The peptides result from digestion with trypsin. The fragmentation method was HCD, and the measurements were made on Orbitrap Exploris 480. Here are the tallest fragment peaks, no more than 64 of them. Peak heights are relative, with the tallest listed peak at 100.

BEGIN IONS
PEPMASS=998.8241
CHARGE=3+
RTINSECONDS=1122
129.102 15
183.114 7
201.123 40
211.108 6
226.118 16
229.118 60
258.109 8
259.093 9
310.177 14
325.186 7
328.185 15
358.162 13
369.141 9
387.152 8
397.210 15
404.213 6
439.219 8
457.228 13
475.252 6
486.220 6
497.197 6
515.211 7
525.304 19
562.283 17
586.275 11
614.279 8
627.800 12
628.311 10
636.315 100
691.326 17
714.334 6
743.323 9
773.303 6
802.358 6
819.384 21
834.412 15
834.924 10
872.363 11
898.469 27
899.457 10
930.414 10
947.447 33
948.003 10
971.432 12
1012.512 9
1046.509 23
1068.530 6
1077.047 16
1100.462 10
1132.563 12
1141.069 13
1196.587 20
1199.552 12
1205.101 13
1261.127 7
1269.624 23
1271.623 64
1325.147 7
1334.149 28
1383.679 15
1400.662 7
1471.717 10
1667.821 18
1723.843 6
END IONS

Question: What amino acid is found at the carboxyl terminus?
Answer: K (lysine).

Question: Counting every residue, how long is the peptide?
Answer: Residues: 26.

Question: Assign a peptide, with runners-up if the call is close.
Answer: EVVEEQQEEVKPVAEPQVQQESAQEK (prob. 0.99)

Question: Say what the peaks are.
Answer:
y1-H2O	129.102
a2	201.123
b2-H2O	211.108
int(PQ)	226.118
b2	229.118
int(EQ)	258.109
int(EE)	259.093
b3-H2O	310.177
int(PQV)	325.186
b3	328.185
int(VEE)	358.162
int(EEQ-H2O)	369.141
int(EEQ)	387.152
int(PVAE)	397.210
y3	404.213
b4-H2O	439.219
b4	457.228
y4	475.252
int(VEEQ)	486.220
int(EEQQ)	515.211
y5	562.283
b5	586.275
y11-NH3^2+	627.800
y11^2+	636.315
y6	691.326
b6	714.334
y7-NH3	802.358
y7	819.384
y15^2+	834.412
y16^2+	898.469
y8-NH3	930.414
y8	947.447
y17^2+	948.003
b8	971.432
y18^2+	1012.512
y9	1046.509
y19-NH3^2+	1068.530
y19^2+	1077.047
b9	1100.462
y20-NH3^2+	1132.563
y20^2+	1141.069
y21-NH3^2+	1196.587
b10	1199.552
y21^2+	1205.101
y22-NH3^2+	1261.127
y22^2+	1269.624
y11	1271.623
y23-H2O^2+	1325.147
y23^2+	1334.149
y24^2+	1383.679
y12	1400.662
y13	1471.717
y15	1667.821
b15	1723.843

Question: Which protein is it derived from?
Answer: Energy transducer TonB (Celly_2041, F0RDV2, Cellulophaga lytica), residues 73 to 98.

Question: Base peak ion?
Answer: m/z 636.315, ion y11^2+, the last 11 residues (PQVQQESAQEK), charge 2+.

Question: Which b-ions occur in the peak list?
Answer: b2, b3, b4, b5, b6, b8, b9, b10 and b15.